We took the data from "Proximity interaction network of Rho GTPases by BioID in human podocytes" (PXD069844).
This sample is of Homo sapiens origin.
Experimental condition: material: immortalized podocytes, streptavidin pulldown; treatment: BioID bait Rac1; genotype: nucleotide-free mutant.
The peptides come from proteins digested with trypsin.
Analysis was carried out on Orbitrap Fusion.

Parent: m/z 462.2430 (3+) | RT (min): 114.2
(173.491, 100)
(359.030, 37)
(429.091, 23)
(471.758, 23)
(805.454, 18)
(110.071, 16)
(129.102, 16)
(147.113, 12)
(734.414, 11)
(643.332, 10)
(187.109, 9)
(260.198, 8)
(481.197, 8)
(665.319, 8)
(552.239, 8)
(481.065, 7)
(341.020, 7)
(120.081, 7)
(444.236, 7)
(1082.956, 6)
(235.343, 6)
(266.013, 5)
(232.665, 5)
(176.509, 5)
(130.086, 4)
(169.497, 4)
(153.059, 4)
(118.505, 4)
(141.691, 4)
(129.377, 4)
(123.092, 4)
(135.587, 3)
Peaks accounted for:
m/z 147.113: y1
m/z 260.198: y2
m/z 734.414: y6
m/z 805.454: y7
m/z 471.758: y8++
m/z 643.332: y11++
m/z 129.102: y1-H2O
m/z 130.086: y1-NH3
m/z 187.109: a2
m/z 110.071: imm H
Assignment: VDDIHAIC[Carboxymethyl]SLLK
Estimated probability: 0.99
Alternatives: none
Modified residues: carboxymethylation on C8; Precursor mass error: +0.3 ppm; Matched intensity: 32%; Bond coverage: 6 of 11; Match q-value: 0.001; Taxon: Homo sapiens